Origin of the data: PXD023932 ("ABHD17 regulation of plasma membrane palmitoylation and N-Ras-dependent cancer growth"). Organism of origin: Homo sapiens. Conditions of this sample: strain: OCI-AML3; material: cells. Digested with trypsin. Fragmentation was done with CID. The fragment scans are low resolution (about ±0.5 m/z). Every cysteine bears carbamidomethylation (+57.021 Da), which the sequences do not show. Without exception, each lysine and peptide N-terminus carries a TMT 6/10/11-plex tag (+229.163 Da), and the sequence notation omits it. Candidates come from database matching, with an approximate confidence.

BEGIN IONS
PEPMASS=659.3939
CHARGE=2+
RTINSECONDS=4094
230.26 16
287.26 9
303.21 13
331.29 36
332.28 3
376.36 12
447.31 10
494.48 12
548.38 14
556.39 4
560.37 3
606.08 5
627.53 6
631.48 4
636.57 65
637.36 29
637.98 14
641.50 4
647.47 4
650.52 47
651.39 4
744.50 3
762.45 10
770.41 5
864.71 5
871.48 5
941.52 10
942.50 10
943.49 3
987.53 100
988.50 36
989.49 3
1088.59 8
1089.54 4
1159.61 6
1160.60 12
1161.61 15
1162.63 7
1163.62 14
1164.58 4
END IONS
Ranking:
- TPQS[+27.9949]VTAK [0.90]
PTMs: formylation on S4; Mass error: +2.0 ppm; Matched intensity: 54%; Bond coverage: 6 of 7; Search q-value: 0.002; Observed mass: 1316.773 Da; Order taken from the database: P2-Q3
Peak annotations: 376.36 [y1]; 447.31 [y2]; 548.38 [y3]; 647.47 [y4]; 762.45 [y5]; 987.53 [y7]; 494.48 [y7 2+]; 331.29 [b1]; 556.39 [b3]; 770.41 [b5]; 871.48 [b6]; 744.50 [y5-H2O]; 303.21 [a1]; 650.52 [prec-H2O 2+]; 988.50 [y7 iso1]